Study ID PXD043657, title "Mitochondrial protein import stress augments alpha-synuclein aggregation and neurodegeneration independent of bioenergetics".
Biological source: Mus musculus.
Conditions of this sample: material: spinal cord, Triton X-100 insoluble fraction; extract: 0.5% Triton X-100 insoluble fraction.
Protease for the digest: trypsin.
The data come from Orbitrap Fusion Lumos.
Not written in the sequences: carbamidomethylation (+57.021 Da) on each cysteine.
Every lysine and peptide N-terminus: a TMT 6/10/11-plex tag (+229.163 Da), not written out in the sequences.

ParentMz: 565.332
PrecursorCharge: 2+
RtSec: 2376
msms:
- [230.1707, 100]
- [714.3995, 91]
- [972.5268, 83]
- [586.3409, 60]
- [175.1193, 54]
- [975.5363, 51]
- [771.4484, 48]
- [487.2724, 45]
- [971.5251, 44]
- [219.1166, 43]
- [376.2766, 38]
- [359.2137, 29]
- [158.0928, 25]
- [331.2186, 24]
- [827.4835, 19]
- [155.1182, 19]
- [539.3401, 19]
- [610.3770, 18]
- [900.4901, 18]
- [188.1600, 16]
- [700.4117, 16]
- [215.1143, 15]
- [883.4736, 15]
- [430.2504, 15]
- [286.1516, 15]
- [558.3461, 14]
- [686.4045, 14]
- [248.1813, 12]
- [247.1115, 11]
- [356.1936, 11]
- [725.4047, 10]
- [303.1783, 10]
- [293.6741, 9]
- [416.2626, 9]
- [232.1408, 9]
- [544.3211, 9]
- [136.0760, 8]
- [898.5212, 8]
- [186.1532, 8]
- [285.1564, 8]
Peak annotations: y(1)-NH3+ = 158.0928, y(1)+ = 175.1193, y(2)-NH3+ = 215.1143, cleaved tag = 230.1707, y(2)+ = 232.1408, internal GVQ = 285.1564, y(3)-NH3+ = 286.1516, y(3)+ = 303.1783, a(1)+ = 331.2186, internal AGVQ = 356.1936, b(1)+ = 359.2137, y(4)+ = 416.2626, b(2)+ = 430.2504, b(3)+ = 487.2724, y(5)+ = 544.3211, a(4)+ = 558.3461, b(4)+ = 586.3409, a(5)+ = 686.4045, y(7)+ = 700.4117, b(5)+ = 714.3995, y(8)+ = 771.4484, b(6)+ = 827.4835, b(7)+ = 898.5212
Proposed sequence: EAGVQIAGR [0.99]
Chemical formula: C45[13C]4H85N14[15N]O15
Bond coverage: 8 of 8
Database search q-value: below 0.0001
Species: Mus musculus